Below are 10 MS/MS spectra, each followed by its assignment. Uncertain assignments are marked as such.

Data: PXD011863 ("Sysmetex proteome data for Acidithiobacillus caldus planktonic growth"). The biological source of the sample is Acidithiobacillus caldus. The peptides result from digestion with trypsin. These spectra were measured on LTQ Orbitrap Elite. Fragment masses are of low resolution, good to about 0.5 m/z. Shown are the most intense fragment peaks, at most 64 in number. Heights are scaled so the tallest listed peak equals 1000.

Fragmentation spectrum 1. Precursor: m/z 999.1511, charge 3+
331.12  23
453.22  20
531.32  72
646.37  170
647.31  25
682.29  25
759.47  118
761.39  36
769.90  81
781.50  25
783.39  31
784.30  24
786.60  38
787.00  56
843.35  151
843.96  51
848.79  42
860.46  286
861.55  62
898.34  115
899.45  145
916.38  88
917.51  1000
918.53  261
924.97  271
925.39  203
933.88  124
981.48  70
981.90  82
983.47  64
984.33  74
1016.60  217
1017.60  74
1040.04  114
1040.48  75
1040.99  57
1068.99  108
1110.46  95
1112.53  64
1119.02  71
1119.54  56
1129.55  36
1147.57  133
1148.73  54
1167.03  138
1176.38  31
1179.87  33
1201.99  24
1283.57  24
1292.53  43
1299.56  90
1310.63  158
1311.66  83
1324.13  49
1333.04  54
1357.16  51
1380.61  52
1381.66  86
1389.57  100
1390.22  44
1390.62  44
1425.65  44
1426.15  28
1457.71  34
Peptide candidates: {"AIVNGEYDHLPEQ(deam)AFYMVGTIDEAIAK": "more likely than not", "AIVN(deam)GEYDHLPEQAFYMVGTIDEAIAK": "less likely"}
Protein: ATP synthase subunit beta (atpD, A0A1E7YWP9)
Taxon: Acidithiobacillus caldus
Observed mass: 2994.431 Da
Peaks accounted for, taking the likeliest candidate:
331.12 y3+ +IAK
531.32 y5+ +EA
646.37 y6+ +D
759.47 y7+ +I
860.46 y8+ +T
917.51 y9+ +G
1016.60 y10+ +V
1147.57 y11+ +M
1310.63 y12+ +Y
1457.71 y13+ +F
1299.56 y23++
1112.53 b10+
769.90 b14++
843.35 b15++ +F
924.97 b16++ +Y
1040.04 b18++ +MV
1119.02 b20++ +GT
1333.04 b24++
1389.57 b25++ +I
899.45 y9-H2O+
1129.55 y11-H2O+
1324.13 b24-H2O++
1380.61 b25-H2O++
916.38 b16-NH3++ or b16-H2O++
981.90 b17-NH3++ or b17-H2O++
1110.46 b20-H2O++ or b20-NH3++
1167.03 b21-NH3++ or b21-H2O++
647.31 y6+ isotope
861.55 y8+ isotope
918.53 y9+ isotope
1017.60 y10+ isotope
1148.73 y11+ isotope
1311.66 y12+ isotope

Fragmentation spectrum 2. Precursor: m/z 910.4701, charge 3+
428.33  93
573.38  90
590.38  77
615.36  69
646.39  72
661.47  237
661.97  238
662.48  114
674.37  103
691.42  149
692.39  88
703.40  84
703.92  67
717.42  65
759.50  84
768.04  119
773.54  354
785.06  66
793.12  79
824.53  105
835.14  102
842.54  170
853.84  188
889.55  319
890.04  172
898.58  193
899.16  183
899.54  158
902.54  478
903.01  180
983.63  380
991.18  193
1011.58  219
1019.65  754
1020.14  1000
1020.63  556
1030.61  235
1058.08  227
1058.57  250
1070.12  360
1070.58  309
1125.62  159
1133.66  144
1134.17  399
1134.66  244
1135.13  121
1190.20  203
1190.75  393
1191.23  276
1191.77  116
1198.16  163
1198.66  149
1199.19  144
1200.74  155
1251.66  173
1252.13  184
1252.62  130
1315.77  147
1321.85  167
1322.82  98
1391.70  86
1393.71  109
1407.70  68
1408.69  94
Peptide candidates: {"WYNN(deam)IGGQIDFVPLQPTAKPGGDIK": "less likely", "WYNNIGGQ(deam)IDFVPLQPTAKPGGDIK": "less likely", "WYNNIGGQIDFVPLQ(deam)PTAKPGGDIK": "less likely", "WYN(deam)NIGGQIDFVPLQPTAKPGGDIK": "less likely"}
Observed mass: 2728.388 Da
Peaks accounted for, taking the likeliest candidate:
983.63 y10+
1321.85 y13+ +PLQ
661.47 y13++
898.58 y17++
991.18 y19++ +GQ
1019.65 y20++ +G
1133.66 y22++ +N(deam)I
1190.75 y23++ +N
1408.69 b12+
889.55 y17-H2O++
674.37 b5-H2O+ or y20-H2O+++
1322.82 y13+ isotope

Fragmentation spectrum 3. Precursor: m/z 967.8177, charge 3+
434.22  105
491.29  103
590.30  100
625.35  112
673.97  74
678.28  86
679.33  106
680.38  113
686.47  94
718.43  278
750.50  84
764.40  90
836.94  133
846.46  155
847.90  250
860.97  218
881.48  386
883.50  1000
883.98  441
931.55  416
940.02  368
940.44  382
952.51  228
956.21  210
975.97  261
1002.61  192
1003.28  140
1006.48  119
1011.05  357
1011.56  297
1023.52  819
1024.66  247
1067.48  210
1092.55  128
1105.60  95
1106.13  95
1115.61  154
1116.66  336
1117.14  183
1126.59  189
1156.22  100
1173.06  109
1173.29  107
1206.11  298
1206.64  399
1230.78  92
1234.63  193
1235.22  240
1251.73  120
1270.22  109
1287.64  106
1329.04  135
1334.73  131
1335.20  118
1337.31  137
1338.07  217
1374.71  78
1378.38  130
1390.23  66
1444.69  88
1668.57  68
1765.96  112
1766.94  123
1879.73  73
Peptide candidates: {"(carb)-GDLDILNFALNAEHQAIAAYQVGAESK": "more likely than not"}
Observed mass: 2900.431 Da
Peaks accounted for:
434.22 y4+
491.29 y5+ +G
590.30 y6+ +V
718.43 y7+ +Q
881.48 y8+ +Y
952.51 y9+ +A
1023.52 y10+ +A
836.94 y16++
1116.66 y21++
1173.06 y22++ +L
1287.64 y24++ +DI
931.55 b8+
1002.61 b9+ +A
1115.61 b10+ +L
847.90 b15++
1765.96 b16+ +A
883.50 b16++
940.44 b17++ +I
975.97 b18++ +A
1011.05 b19++ +A
1092.55 b20++ +Y
1206.11 b22++ +QV
1234.63 b23++ +G
1270.22 b24++ +A
1378.38 b26++ +ES
1006.48 y10-NH3+
1334.73 b25++ or y25-H2O++
1024.66 y10+ isotope
1766.94 b16+ isotope

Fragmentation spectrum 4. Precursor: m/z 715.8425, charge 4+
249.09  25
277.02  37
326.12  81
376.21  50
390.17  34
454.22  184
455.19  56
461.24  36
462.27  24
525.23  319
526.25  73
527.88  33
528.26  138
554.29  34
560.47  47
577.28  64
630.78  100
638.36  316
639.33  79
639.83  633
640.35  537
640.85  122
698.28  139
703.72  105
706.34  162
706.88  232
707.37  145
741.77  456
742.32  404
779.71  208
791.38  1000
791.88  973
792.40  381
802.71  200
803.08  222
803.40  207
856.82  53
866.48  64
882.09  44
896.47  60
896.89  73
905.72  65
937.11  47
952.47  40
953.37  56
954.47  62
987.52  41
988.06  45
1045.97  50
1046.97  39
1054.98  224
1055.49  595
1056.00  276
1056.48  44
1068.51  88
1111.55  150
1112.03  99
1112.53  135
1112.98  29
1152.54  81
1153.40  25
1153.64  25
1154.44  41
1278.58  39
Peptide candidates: {"EYRHTYWAPDYVPLDSDILAC(cam)FK isolated at M+1": "almost certain"}
Protein: Ribulose bisphosphate carboxylase large chain (cbbL, A0A1E7YS71)
Taxon: Acidithiobacillus caldus
Observed mass: 2859.341 Da (M+1 peak)
Peaks accounted for:
454.22 y3+ +C(cam)FK
525.23 y4+ +A
638.36 y5+ +L
376.21 y6++ +I
866.48 y7+ +D
953.37 y8+ +S
1068.51 y9+ +D
1278.58 y11+ +PL
639.83 y11++
741.77 b11++
791.38 b12++ +V
528.26 b12+++
896.47 b14++ +PL
1054.98 b17++ +DSD
703.72 b17+++
1111.55 b18++ +I
803.08 b20+++ +LA
455.19 y3+ isotope
526.25 y4+ isotope
639.33 y5+ isotope

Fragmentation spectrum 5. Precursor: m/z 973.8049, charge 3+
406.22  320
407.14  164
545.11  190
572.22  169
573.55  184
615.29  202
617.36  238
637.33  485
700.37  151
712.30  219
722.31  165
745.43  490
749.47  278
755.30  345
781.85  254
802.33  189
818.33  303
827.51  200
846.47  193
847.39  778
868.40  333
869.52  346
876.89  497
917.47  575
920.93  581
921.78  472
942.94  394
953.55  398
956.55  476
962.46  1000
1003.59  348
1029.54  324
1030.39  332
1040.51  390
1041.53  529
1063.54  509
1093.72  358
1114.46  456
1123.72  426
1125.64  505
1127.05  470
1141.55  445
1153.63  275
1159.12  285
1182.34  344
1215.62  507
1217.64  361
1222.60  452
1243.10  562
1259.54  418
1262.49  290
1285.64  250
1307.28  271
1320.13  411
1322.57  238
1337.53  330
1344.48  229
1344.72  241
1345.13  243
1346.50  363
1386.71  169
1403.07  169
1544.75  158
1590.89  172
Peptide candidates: {"DVTTDN(deam)GNVILDVTGLDLTDPLAMEMR": "more likely than not", "DVTTDNGN(deam)VILDVTGLDLTDPLAMEMR": "less likely"}
Observed mass: 2918.393 Da
Peaks accounted for, taking the likeliest candidate:
637.33 y5+
847.39 y7+ +PL
962.46 y8+ +D
1063.54 y9+ +T
781.85 y14++
1403.07 y26++
818.33 b8+
917.47 b9+ +V
1030.39 b10+ +I
1243.10 b24++
1386.71 y12-H2O+
1544.75 y14-H2O+
749.47 b15-H2O++

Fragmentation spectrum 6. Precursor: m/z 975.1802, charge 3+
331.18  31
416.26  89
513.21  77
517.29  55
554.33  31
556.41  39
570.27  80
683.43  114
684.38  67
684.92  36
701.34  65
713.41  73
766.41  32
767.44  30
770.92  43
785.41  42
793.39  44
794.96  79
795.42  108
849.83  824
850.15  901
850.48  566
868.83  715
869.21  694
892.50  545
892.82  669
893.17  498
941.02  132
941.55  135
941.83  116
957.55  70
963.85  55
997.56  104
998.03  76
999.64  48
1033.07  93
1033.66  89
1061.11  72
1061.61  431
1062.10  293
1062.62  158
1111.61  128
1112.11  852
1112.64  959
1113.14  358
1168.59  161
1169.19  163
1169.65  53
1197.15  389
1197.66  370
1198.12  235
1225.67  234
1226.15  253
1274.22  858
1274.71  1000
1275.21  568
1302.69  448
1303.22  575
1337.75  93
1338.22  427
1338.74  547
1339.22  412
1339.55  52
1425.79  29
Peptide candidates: {"TFAGPGGLTGALVQIDGHPN(deam)ILYLTPDGK": "highly likely"}
Protein: Thiol:disulfide interchange protein (BAE27_10760, A0A1E7YL24)
Taxon: Acidithiobacillus caldus
Observed mass: 2922.519 Da
Peaks accounted for:
416.26 y4+
517.29 y5+ +T
793.39 y7+ +YL
684.92 y12++
1425.79 y13+ +G
713.41 y13++
770.92 y14++ +D
941.02 y17++ +VQI
997.56 y18++ +L
1033.07 y19++ +A
1061.61 y20++ +G
1112.11 y21++ +T
1168.59 y22++ +L
1197.15 y23++ +G
1225.67 y24++ +G
1274.22 y25++ +P
850.15 y25+++
1302.69 y26++ +G
868.83 y26+++
1338.22 y27++ +A
892.82 y27+++
701.34 b8+
513.21 b6-H2O+
570.27 b7-H2O+

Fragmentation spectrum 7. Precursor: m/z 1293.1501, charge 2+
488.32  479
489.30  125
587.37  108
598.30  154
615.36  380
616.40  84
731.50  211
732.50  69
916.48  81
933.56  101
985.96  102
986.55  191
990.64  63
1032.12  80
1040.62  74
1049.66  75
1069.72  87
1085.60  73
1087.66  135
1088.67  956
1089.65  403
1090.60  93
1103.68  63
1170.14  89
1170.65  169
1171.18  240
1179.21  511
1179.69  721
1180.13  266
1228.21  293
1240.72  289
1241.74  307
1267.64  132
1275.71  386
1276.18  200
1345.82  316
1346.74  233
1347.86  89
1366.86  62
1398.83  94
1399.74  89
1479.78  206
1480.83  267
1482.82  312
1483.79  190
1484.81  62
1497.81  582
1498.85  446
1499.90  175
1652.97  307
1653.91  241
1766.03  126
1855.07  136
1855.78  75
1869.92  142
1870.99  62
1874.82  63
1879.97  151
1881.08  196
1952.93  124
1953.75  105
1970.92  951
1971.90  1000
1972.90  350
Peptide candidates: {"MPGYGTVNLGLHGTVPMQ(deam)GSVPMLK": "highly likely"}
Observed mass: 2584.286 Da
Peaks accounted for:
587.37 y5+
731.50 y7+ +GS
1088.67 y10+ +PMQ(deam)
1345.82 y13+ +GTV
1482.82 y14+ +H
1652.97 y16+ +GL
1766.03 y17+ +L
1879.97 y18+ +N
1179.21 y23++
933.56 b9+
990.64 b10+ +G
1103.68 b11+ +L
1240.72 b12+ +H
1398.83 b14+ +GT
1497.81 b15+ +V
1855.07 b18+ +PMQ(deam)
1049.66 b21++ +GSV
1170.65 y11-NH3+
1170.14 y23-H2O++
916.48 b9-NH3+
1085.60 b11-H2O+
1479.78 b15-H2O+
1480.83 b15-NH3+
488.32 y4+ or b5-H2O+
732.50 y7+ isotope
1089.65 y10+ isotope
1346.74 y13+ isotope
1399.74 b14+ isotope
1483.79 y14+ isotope
1498.85 b15+ isotope
1653.91 y16+ isotope
1881.08 y18+ isotope

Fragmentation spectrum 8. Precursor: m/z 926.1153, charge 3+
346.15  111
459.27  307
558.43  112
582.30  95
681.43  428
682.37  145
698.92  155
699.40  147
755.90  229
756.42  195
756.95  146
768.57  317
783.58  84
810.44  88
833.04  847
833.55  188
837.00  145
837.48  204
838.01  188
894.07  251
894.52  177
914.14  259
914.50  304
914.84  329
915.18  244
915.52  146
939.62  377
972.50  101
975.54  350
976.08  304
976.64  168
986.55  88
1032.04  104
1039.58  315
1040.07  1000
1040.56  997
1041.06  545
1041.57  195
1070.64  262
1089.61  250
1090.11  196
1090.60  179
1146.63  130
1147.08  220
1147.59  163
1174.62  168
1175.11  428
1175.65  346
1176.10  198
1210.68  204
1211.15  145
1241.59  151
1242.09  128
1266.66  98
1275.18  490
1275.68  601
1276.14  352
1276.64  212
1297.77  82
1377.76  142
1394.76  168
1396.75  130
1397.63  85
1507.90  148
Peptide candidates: {"QVEAGNVEYLYNPELATN(deam)QHINMK": "less likely", "QVEAGNVEYLYNPELATNQHIN(deam)MK": "less likely", "QVEAGNVEYLYNPELATNQ(deam)HINMK": "less likely"}
Observed mass: 2775.324 Da
Peaks accounted for, taking the likeliest candidate:
986.55 y8+
1396.75 y12+
698.92 y12++
755.90 y13++ +N
837.48 y14++ +Y
894.07 y15++ +L
975.54 y16++ +Y
1040.07 y17++ +E
1089.61 y18++ +V
1146.63 y19++ +N
1175.11 y20++ +G
1210.68 y21++ +A
1275.18 y22++ +E
1266.66 b11+
582.30 b6-NH3+
810.44 b8-NH3+
972.50 b9-H2O+
1397.63 y12+ isotope

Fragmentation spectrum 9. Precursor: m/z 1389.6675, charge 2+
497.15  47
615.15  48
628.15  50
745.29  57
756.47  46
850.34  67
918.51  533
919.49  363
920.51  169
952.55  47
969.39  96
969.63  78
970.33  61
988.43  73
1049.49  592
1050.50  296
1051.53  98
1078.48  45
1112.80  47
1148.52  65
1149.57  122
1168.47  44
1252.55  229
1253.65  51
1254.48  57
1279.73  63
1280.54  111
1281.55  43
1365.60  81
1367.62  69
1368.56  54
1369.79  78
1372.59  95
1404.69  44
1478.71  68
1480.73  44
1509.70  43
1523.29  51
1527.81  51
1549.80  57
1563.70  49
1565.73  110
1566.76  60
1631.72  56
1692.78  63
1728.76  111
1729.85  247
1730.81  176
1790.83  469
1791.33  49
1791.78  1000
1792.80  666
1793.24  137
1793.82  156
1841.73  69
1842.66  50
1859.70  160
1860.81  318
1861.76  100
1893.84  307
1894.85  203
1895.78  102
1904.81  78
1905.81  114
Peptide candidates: {"TTDVTGAVELPEGVEMVMPGDN(deam)IQFK": "about even", "TTDVTGAVELPEGVEMVMPGDNIQ(deam)FK": "less likely"}
Observed mass: 2777.320 Da
Peaks accounted for, taking the likeliest candidate:
1050.50 y9+
1149.57 y10+ +V
1280.54 y11+ +M
1565.73 y14+ +GVE
1791.78 y16+ +PE
1904.81 y17+ +L
745.29 b8+
1369.79 b14+
1728.76 b17+ +EMV
1859.70 b18+ +M
1279.73 y24-H2O++
628.15 b7-H2O+
969.39 b10-H2O+
1252.55 b13-H2O+
1480.73 b15-H2O+
1841.73 b18-H2O+
1051.53 y9+ isotope
1253.65 b13-H2O+ isotope
1281.55 y11+ isotope
1566.76 y14+ isotope
1792.80 y16+ isotope
1842.66 b18-H2O+ isotope
1905.81 y17+ isotope

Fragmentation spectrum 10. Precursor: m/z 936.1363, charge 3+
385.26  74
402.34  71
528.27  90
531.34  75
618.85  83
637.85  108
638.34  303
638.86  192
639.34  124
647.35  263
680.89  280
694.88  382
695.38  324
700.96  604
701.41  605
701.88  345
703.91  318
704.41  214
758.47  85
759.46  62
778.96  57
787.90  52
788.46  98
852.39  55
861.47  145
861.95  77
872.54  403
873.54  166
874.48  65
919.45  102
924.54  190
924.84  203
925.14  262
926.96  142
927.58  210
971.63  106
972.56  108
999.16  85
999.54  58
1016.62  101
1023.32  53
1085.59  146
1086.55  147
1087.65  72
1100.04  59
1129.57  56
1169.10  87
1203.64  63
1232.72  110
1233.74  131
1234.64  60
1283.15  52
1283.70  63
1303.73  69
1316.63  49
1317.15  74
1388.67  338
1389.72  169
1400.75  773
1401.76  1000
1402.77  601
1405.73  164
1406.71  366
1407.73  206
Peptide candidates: {"Q(deam)LLDHAAEHGYGIPAFNVNNLEQVR": "less likely"}
Observed mass: 2805.387 Da
Peaks accounted for:
402.34 y3+ +QVR
531.34 y4+ +E
758.47 y6+ +NL
872.54 y7+ +N
971.63 y8+ +V
1085.59 y9+ +N
1232.72 y10+ +F
1303.73 y11+ +A
1400.75 y12+ +P
700.96 y12++
1100.04 y20++
618.85 b11++
647.35 b12++ +G
1406.71 b13+ +I
703.91 b13++
787.90 b15++ +PA
1316.63 b24++
385.26 y3-NH3+
999.54 b9-NH3+
638.34 b12-H2O++
694.88 b13-H2O++
778.96 b15-H2O++
852.39 b16-H2O++
1129.57 b21-H2O++
861.47 b16++ or b8-H2O+
873.54 y7+ isotope
1407.73 b13+ isotope